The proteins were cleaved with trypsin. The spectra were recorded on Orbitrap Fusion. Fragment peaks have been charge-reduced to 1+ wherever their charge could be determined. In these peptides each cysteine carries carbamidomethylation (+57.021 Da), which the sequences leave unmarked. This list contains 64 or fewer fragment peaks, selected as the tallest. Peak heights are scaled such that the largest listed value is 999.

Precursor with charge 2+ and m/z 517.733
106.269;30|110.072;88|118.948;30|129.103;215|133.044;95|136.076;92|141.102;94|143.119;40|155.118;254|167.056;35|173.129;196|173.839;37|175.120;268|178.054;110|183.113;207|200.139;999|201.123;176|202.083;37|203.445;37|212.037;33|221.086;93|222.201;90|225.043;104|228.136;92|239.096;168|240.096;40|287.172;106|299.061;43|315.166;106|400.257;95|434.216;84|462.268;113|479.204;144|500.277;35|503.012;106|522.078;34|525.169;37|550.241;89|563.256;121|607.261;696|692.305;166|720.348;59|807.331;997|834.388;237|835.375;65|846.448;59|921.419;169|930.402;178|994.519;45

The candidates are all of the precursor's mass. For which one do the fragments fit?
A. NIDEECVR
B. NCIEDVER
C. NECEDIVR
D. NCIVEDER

A; NIDEECVR.

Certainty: high, 99%
Matched peaks:
200.139	a2
807.331	y6
175.120	y1
692.305	y5
563.256	y4
315.166	a3
133.044	Imm-C(cam)
228.136	b2
434.216	y3